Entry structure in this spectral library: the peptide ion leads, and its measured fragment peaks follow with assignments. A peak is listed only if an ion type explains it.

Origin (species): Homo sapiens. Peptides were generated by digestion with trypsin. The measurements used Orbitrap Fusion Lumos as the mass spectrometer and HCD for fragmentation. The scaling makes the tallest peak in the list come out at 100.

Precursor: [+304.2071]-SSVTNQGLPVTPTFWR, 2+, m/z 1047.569
175.119, 13 <y1>
305.214, 11 <whole tag>
361.197, 6 <y2>
392.247, 15 <b1>
479.278, 13 <b2>
491.240, 5 <y3-NH3>
508.267, 5 <y3>
550.353, 13 <a3>
560.332, 5 <b3-H2O>
578.347, 22 <b3>
679.393, 16 <b4>
689.339, 12 <y5-NH3>
706.367, 32 <y5>
793.438, 14 <b5>
807.414, 19 <y6>
921.497, 15 <b6>
978.516, 33 <b7>
1003.535, 100 <y8>
1038.558, 10 <prec-H2O++>
1063.608, 16 <a8>
1074.577, 5 <b8-NH3>
1091.602, 61 <b8>
1116.622, 7 <y9>
1173.641, 32 <y10>
1287.723, 7 <b10>
1301.701, 16 <y11>
1415.742, 20 <y12>
1516.792, 24 <y13>
1615.865, 7 <y14>
1702.889, 11 <y15>
Confidence in the match: 99%

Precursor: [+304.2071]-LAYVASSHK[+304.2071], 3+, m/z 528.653
110.071, 31 <imm(H)>
136.076, 26 <imm(Y)>
197.103, 3 <internal-SH-CO>
225.098, 6 <internal-SH>
294.693, 47 <y2++>
305.214, 25 <whole tag>
329.204, 4 <y3-H2O++>
338.209, 15 <y3++>
381.725, 9 <y4++>
390.304, 5 <a1>
417.243, 7 <y5++>
418.299, 22 <b1>
451.320, 100 <y1>
489.336, 60 <b2>
588.379, 32 <y2>
624.405, 10 <a3>
652.399, 99 <b3>
675.411, 18 <y3>
723.472, 4 <a4>
751.467, 39 <b4>
762.443, 23 <y4>
815.468, 3 <y5-H2O>
822.504, 18 <b5>
833.474, 38 <y5>
891.526, 6 <b6-H2O>
909.536, 8 <b6>
932.546, 7 <y6>
978.557, 10 <b7-H2O>
996.568, 5 <b7>
1095.610, 4 <y7>
Confidence in the match: 99%